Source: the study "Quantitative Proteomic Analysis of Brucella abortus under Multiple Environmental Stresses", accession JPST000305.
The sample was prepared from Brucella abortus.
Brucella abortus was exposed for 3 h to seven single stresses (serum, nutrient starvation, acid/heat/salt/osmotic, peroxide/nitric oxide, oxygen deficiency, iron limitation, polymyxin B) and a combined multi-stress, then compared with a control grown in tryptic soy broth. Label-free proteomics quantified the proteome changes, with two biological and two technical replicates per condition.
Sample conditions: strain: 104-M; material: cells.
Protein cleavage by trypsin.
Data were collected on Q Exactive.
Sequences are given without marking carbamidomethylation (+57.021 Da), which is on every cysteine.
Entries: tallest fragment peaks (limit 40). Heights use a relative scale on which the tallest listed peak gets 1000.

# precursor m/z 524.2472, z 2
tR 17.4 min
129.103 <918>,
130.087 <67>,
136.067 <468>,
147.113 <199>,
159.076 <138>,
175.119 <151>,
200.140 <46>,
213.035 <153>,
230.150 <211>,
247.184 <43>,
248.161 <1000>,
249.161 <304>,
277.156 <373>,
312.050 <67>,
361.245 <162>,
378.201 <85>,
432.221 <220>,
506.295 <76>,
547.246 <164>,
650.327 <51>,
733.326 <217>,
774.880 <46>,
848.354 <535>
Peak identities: y_1+ +R at 175.119, y_4+ +AAD at 432.221, y_5+ +D at 547.246, y_6+ +W at 733.326, y_7+ +D at 848.354, b_2+ +AK at 200.140
Best candidate: AKDWDAADR (confident, 99%)
Chemical formula: C44H66N14O16
Precursor error: +1.6 ppm
Explained intensity: 23%
Source protein: Xth-2, exodeoxyribonuclease III (xth-2, Q57AQ1)
Protein positions: 215-223
Species: Brucella abortus
Neutral mass: 1046.480 Da
Stretches of unproven order: A1-K2, A6-D8